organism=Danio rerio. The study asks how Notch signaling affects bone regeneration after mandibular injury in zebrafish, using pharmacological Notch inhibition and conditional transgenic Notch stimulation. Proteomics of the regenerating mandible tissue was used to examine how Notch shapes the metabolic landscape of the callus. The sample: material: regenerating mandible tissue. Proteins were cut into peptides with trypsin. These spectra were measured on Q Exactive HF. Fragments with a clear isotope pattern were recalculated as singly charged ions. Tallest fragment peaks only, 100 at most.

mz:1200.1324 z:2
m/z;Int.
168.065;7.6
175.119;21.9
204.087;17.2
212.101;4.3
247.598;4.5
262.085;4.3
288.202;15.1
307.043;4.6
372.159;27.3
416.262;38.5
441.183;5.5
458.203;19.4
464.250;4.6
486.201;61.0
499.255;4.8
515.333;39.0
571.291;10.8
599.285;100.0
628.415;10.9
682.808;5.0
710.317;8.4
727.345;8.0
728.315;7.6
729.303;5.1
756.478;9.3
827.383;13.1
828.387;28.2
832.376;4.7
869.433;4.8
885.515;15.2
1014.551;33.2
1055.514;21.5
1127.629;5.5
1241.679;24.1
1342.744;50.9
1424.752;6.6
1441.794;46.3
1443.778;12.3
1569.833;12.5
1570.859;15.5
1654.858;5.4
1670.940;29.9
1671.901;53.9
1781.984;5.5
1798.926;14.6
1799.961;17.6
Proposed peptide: QLMNLQTQ(deam)VTNLEEQIVQLR, probability 99%
Formula: C102H175N29O35S
Monoisotopic mass: 2398.2526 Da
Share of listed intensity explained: 47%
Backbone bonds with an ion: 15 of 19
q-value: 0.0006
Source protein: Keratin 15 (krt15, B0UYS0)
Protein's organism: Danio rerio
Measured neutral mass: 2398.250 Da
Stretches of unproven order: Q1-L5
Peak labels: y1 at 175.119; y2 at 288.202; y3 at 416.262; y4 at 515.333; y5 at 628.415; y6 at 756.478; y7 at 885.515; y8 at 1014.551; y9 at 1127.629; y10 at 1241.679; y11 at 1342.744; y12-NH3 at 1424.752; y12 at 1441.794; y13 at 1570.859; y14-NH3 at 1654.858; y14 at 1671.901; y15 at 1799.961